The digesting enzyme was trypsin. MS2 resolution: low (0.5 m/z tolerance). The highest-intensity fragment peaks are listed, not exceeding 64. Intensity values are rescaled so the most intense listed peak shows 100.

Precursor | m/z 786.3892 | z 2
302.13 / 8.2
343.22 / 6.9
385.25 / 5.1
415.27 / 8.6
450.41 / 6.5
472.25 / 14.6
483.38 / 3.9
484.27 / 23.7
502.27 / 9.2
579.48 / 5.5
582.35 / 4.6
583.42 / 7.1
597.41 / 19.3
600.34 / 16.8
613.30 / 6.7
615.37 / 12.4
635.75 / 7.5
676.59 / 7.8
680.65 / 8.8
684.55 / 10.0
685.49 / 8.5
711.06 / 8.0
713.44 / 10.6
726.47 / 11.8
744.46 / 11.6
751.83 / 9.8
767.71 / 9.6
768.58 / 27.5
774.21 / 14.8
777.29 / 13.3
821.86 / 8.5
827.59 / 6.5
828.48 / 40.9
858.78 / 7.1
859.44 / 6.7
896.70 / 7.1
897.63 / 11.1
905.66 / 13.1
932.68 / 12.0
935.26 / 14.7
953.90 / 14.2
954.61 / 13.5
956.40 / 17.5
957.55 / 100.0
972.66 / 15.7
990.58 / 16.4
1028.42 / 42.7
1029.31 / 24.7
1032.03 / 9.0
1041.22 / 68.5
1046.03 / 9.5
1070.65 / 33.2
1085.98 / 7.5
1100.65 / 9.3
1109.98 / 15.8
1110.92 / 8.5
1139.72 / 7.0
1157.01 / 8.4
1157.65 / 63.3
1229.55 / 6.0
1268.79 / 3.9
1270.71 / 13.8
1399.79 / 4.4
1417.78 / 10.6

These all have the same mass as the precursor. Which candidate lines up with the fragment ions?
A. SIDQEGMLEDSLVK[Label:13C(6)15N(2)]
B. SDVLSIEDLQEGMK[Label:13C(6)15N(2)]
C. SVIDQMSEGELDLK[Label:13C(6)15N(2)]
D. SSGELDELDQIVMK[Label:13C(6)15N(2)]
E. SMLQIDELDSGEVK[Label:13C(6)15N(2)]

The peptide is SDVLSIEDLQEGMK[Label:13C(6)15N(2)] (B).

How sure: high, 99%
Peak assignments:
b3+: 302.13
y3+: 343.22
b4+: 415.27
y4+: 472.25
b5-H2O+: 484.27
b5+: 502.27
y10++: 579.48
y5-H2O+: 582.35
y5-NH3+: 583.42
b6-H2O+: 597.41
y5+: 600.34
b6+: 615.37
y12-H2O++: 676.59
y6+: 713.44
b7-H2O+: 726.47
b7+: 744.46
parent-H2O++: 777.29
y7+: 828.48
b8+: 859.44
b9-H2O+: 954.61
y8+: 957.55
b9+: 972.66
y9+: 1070.65
b10+: 1100.65
y10-H2O+: 1139.72
y10+: 1157.65
b11+: 1229.55
b12-H2O+: 1268.79
y11+: 1270.71
b13-H2O+: 1399.79
b13+: 1417.78